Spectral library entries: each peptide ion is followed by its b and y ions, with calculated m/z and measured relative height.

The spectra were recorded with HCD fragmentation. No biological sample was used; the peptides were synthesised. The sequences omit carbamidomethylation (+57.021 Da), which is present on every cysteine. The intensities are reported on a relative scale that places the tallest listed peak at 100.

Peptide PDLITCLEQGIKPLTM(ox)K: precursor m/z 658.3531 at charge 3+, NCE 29
1273.718 / 3 y(11)
1240.624 / 1 b(11)
1160.634 / 5 y(10)
1127.540 / 3 b(10)
1031.592 / 5 y(9)
942.460 / 3 b(8)
938.500 / 22 y(16)²⁺
903.533 / 14 y(8)
880.986 / 32 y(15)²⁺
846.512 / 3 y(7)
824.444 / 41 y(14)²⁺
813.417 / 3 b(7)
767.902 / 100 y(13)²⁺
733.428 / 14 y(6)
717.378 / 23 y(12)²⁺
700.333 / 7 b(6)
637.363 / 41 y(11)²⁺
605.333 / 32 y(5)
580.821 / 4 y(10)²⁺
540.303 / 5 b(5)
516.299 / 7 y(9)²⁺
508.280 / 3 y(4)
452.270 / 3 y(8)²⁺
439.255 / 19 b(4)
395.196 / 5 y(3)
367.217 / 3 y(6)²⁺
326.171 / 89 b(3)
294.148 / 5 y(2)
213.087 / 82 b(2)
147.113 / 5 y(1)

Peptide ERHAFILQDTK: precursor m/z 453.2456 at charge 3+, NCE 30
867.484 / 12 b(7)
864.483 / 10 y(7)
754.399 / 40 b(6)
717.414 / 46 y(6)
641.315 / 96 b(5)
604.330 / 100 y(5)
555.788 / 21 b(9)²⁺
498.275 / 8 b(8)²⁺
494.247 / 81 b(4)
491.246 / 35 y(4)
468.263 / 2 y(8)²⁺
434.245 / 16 b(7)²⁺
432.745 / 4 y(7)²⁺
423.210 / 42 b(3)
377.703 / 27 b(6)²⁺
363.187 / 27 y(3)
359.211 / 3 y(6)²⁺
321.161 / 52 b(5)²⁺
302.669 / 6 y(5)²⁺
286.151 / 12 b(2)
248.160 / 97 y(2)
247.627 / 32 b(4)²⁺
212.109 / 20 b(3)²⁺
147.113 / 25 y(1)

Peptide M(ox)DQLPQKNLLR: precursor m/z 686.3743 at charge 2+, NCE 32
1224.706 / 2 y(10)
1109.679 / 3 y(9)
981.620 / 11 y(8)
868.536 / 100 y(7)
771.484 / 4 y(6)
643.425 / 5 y(5)
612.857 / 3 y(10)²⁺
555.343 / 9 y(9)²⁺
515.330 / 7 y(4)
504.212 / 8 b(4)
491.314 / 3 y(8)²⁺
434.772 / 12 y(7)²⁺
401.287 / 2 y(3)
391.128 / 39 b(3)
288.203 / 2 y(2)
263.070 / 10 b(2)
175.119 / 8 y(1)

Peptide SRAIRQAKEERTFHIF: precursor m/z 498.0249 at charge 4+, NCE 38
787.432 / 7 b(13)²⁺
585.323 / 5 b(10)²⁺
570.976 / 100 b(14)³⁺
525.290 / 20 b(13)³⁺
520.802 / 8 b(9)²⁺
476.267 / 10 b(12)³⁺
456.280 / 7 b(8)²⁺
442.585 / 7 b(11)³⁺
428.262 / 3 b(4)
356.714 / 2 b(6)²⁺
292.685 / 10 b(5)²⁺
279.170 / 7 y(2)
244.140 / 3 b(2)
166.086 / 27 y(1)

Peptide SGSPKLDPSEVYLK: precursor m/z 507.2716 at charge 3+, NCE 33
1191.662 / 5 y(10)
1097.547 / 2 b(11)
1063.567 / 24 y(9)
998.479 / 10 b(10)
950.483 / 21 y(8)
869.436 / 7 b(9)
835.456 / 73 y(7)
782.404 / 5 b(8)
738.403 / 57 y(6)
716.888 / 11 y(13)²⁺
688.377 / 20 y(12)²⁺
687.351 / 4 b(13)²⁺
685.352 / 100 b(7)
651.371 / 55 y(5)
644.861 / 44 y(11)²⁺
596.335 / 20 y(10)²⁺
570.325 / 14 b(6)
522.329 / 55 y(4)
475.745 / 6 y(8)²⁺
457.241 / 6 b(5)
423.260 / 67 y(3)
418.232 / 61 y(7)²⁺
391.706 / 1 b(8)²⁺
343.179 / 5 b(7)²⁺
329.146 / 2 b(4)
261.668 / 2 y(4)²⁺
260.197 / 64 y(2)
232.093 / 37 b(3)
147.113 / 56 y(1)
145.061 / 80 b(2)

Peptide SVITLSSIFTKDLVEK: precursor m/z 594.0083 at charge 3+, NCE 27
1266.694 / 3 y(11)
1179.662 / 2 y(10)
1092.630 / 1 y(9)
979.546 / 8 y(8)
832.477 / 3 y(7)
797.459 / 100 y(14)²⁺
752.935 / 1 b(14)²⁺
740.917 / 71 y(13)²⁺
731.430 / 1 y(6)
690.393 / 30 y(12)²⁺
633.851 / 22 y(11)²⁺
603.335 / 2 y(5)
590.335 / 5 y(10)²⁺
546.819 / 2 y(9)²⁺
490.277 / 1 y(8)²⁺
488.308 / 2 y(4)
401.239 / 3 b(4)
375.224 / 1 y(3)
300.192 / 6 b(3)
276.155 / 4 y(2)
187.108 / 33 b(2)
147.113 / 4 y(1)